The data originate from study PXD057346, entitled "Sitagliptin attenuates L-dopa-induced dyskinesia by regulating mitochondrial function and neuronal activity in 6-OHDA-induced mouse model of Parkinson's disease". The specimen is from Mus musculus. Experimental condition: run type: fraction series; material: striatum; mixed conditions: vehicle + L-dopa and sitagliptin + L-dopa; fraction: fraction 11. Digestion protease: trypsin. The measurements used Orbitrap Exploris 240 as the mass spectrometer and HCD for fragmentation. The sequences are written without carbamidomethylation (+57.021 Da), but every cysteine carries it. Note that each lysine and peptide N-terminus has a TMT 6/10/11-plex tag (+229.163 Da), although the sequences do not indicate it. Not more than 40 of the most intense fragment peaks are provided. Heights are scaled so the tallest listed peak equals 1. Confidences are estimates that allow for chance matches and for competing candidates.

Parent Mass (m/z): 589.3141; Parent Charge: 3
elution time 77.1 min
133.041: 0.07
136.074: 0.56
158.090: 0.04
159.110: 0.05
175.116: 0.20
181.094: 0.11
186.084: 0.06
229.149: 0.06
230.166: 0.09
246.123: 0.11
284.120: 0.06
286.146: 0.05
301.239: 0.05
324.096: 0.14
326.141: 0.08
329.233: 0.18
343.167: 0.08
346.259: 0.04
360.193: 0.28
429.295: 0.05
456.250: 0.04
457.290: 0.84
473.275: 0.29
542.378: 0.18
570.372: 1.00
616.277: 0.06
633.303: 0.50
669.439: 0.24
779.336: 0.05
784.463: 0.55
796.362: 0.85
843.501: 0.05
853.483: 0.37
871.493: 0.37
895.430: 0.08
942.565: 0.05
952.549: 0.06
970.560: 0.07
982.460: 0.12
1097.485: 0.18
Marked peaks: 570.37 = b(3), 796.36 = y(6), 457.29 = b(2), 136.07 = imm Y, 784.46 = b(5), 633.30 = y(5), 853.48 = b(6)-H2O, 871.49 = b(6), 473.28 = y(4), 360.19 = y(3), 669.44 = b(4), 175.12 = y(1), 542.38 = a(3), 1097.49 = y(9), 329.23 = b(1), 324.10 = int. YC, 982.46 = y(8), 230.17 = cleaved tag, 343.17 = y(3)-NH3, 895.43 = y(7), 970.56 = b(7), 133.04 = imm C(cam), 952.55 = b(7)-H2O, 186.08 = int. GQ, 616.28 = y(5)-NH3, 301.24 = a(1), 779.34 = y(6)-NH3, 843.50 = a(6), 286.15 = y(2)-NH3, 942.57 = a(7), 429.30 = a(2), 456.25 = y(4)-NH3, 158.09 = y(1)-NH3
Peptide candidates:
1) VQLVDSVYCIGQR | 0.99
Modifications: only the fixed ones | Theoretical neutral mass: 1764.9395 Da | Precursor error: -10.8 ppm | Bonds covered: 11 of 12 | Taxon: Mus musculus | Precursor neutral mass: 1764.920 Da